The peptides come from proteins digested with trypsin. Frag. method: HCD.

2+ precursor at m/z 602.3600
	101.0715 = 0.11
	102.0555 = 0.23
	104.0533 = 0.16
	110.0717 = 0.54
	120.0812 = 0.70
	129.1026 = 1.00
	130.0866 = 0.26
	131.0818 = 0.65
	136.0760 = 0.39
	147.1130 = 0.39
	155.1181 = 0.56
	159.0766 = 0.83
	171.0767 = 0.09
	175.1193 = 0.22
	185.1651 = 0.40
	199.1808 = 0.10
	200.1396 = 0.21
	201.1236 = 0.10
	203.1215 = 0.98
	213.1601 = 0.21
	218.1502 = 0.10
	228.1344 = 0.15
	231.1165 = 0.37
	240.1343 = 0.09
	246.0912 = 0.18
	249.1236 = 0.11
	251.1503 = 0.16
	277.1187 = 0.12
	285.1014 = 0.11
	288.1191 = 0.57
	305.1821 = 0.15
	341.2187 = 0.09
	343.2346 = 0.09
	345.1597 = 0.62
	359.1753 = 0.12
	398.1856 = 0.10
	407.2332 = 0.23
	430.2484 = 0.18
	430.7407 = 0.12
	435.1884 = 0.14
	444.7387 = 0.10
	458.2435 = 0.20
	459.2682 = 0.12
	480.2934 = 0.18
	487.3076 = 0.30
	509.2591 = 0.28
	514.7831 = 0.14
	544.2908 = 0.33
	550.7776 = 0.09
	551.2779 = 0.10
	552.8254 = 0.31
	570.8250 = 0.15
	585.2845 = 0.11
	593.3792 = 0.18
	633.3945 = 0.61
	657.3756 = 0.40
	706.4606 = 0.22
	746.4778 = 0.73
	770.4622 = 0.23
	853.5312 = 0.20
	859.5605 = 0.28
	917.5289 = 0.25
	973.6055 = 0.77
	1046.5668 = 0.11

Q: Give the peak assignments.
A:
- 147.1130: y(1)
- 218.1502: y(2)
- 305.1821: y(3)
- 633.3945: y(6)
- 746.4778: y(7)
- 859.5605: y(8)
- 973.6055: y(9)
- 487.3076: y(9) 2+
- 552.8254: y(10) 2+
- 231.1165: b(2)
- 345.1597: b(3)
- 458.2435: b(4)
- 129.1026: y(1)-H2O
- 130.0866: y(1)-NH3
- 200.1396: y(2)-H2O
- 201.1236: y(2)-NH3
- 203.1215: a(2)
- 430.2484: a(4)
- 341.2187: NLI internal
- 359.1753: MNL internal
- 104.0533: M immonium

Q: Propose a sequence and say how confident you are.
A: VMNLISKLSAK (confidence 99%)

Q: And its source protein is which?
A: Putative protein FAM10A5 (ST13P5, Q8NFI4), residues 354 to 364; number of other genes with the same peptide: 1.

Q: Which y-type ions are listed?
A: y1, y2, y3, y6, y7, y8, y9 and y10.

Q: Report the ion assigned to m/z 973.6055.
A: The peak at m/z 973.6055 is the ion y(9), which here means the last 9 residues (NLISKLSAK), charge 1+.

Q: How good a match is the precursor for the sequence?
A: Expected m/z 602.3601; deviation -0.2 ppm.